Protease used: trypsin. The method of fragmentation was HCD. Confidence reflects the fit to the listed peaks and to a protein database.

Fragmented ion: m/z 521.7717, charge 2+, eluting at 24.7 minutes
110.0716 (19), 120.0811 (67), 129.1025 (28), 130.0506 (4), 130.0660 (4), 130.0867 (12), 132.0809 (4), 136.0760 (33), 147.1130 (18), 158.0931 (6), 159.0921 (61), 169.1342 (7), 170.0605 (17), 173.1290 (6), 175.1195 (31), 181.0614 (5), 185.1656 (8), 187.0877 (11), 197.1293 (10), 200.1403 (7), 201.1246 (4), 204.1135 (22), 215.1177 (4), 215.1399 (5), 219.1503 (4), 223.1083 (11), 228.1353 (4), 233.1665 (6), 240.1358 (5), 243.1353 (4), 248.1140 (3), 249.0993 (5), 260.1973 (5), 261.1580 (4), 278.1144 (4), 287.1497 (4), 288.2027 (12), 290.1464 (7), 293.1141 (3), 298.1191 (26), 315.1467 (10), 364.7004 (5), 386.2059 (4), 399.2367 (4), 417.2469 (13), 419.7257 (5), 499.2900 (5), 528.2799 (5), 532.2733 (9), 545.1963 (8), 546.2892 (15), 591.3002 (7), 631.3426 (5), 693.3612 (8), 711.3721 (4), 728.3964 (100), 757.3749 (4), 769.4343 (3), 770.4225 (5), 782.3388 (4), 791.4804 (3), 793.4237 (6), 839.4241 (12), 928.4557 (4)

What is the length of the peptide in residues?
It has 8 residues.

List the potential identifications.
{"WQPVIEDR": "very high"}

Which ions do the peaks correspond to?
y1-NH3 158.0931 | imm(W) 159.0921 | y1 175.1195 | a2 287.1497 | y2 290.1464 | b2-NH3 298.1191 | b2 315.1467 | y6^2 364.7004 | y7-H2O^2 419.7257 | y4 532.2733 | y5 631.3426 | y6-NH3 711.3721 | y6 728.3964 | y7-NH3 839.4241
Further peaks fit a co-eluting peptide: KQELEENFEELR, charge 3, m/z 521.93; its peaks: y2 288.2027 | b3 386.2059 | y3 417.2469 | b4 499.2900 | y4 546.2892 | y5 693.3612 | b6 757.3749